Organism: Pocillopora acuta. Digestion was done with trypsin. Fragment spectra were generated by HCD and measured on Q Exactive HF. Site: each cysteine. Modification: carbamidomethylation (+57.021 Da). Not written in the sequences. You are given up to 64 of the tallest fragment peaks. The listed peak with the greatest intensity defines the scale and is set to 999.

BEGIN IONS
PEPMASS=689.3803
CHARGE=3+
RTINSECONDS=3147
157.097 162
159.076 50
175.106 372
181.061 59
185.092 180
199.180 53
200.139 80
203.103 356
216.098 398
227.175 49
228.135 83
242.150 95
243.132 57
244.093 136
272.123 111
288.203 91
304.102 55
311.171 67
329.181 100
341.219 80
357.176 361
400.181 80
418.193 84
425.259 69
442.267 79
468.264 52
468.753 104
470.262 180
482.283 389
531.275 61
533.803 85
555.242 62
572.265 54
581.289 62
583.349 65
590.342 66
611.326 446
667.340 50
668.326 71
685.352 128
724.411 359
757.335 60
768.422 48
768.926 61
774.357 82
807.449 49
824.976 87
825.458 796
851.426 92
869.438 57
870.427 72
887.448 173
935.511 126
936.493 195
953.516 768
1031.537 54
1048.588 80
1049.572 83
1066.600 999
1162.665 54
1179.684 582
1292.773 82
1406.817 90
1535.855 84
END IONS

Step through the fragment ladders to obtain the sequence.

Converting the precursor at m/z 689.3803 (3+) to neutral mass gives 2065.119 Da.

y ladder, read from the C-terminal end, beginning with water plus a proton (19.018):
y2 288.203: +269.185 = possibly L/I + R
y3 425.259: +137.056 = H
y4 482.283: +57.024 = G
y5 611.326: +129.043 = E
y6 724.411: +113.085 = L/I
y7 825.458: +101.047 = T
y8 953.516: +128.058 = Q
y9 1066.600: +113.084 = L/I
y10 1179.684: +113.084 = L/I
y11 1292.773: +113.089 = L/I
y12 1406.817: +114.044 = N
y13 1535.855: +129.038 = E
Difference between MH+ and the last y ion: 530.27 = an unresolved gap

b ladder, read from the N-terminal end, beginning with a proton (1.007):
b2 203.103: +202.096 = possibly A + M, or T + T
b4 418.193: +215.090 = possibly N + T, or Q + S
b5 531.275: +113.082 = L/I
b7 774.357: +243.082 = possibly D + Q, or E + N, or G + W
b8 887.448: +113.091 = L/I

Sequence with mass gaps: <202.096><215.090>LENLLLQTLEGH<269.185>. L is written for L/I.

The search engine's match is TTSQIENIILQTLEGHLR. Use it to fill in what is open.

Gap 202.096 -> TT (202.095)
Gap 215.090 -> SQ (215.091)
Gap 269.185 -> LR (269.185)
Peptide mass: 2065.117 Da (calculated).

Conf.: 0.99
Fragment ions: 288.203 (y2) | 425.259 (y3) | 482.283 (y4) | 611.326 (y5) | 724.411 (y6) | 825.458 (y7) | 953.516 (y8) | 1066.600 (y9) | 533.803 (y9^2) | 1179.684 (y10) | 590.342 (y10^2) | 1292.773 (y11) | 1406.817 (y12) | 1535.855 (y13) | 824.976 (y14^2) | 203.103 (b2) | 418.193 (b4) | 531.275 (b5) | 774.357 (b7) | 887.448 (b8) | 807.449 (y7-H2O) | 935.511 (y8-H2O) | 936.493 (y8-NH3) | 468.753 (y8-NH3^2) | 1048.588 (y9-H2O) | 1049.572 (y9-NH3) | 1162.665 (y10-NH3) | 185.092 (b2-H2O) | 272.123 (b3-H2O) | 400.181 (b4-H2O) | 757.335 (b7-NH3) | 869.438 (b8-H2O) | 870.427 (b8-NH3) | 175.106 (a2) | 199.180 (II-CO internal) | 200.139 (NI-CO internal) | 216.098 (SQ internal) | 227.175 (II internal) | 228.135 (NI internal) | 242.150 (QI internal) | 243.132 (IE internal) | 244.093 (EN internal) | 311.171 (SQI-H2O internal) | 329.181 (SQI internal) | 341.219 (NII internal) | 357.176 (IEN internal) | 470.262 (IENI internal)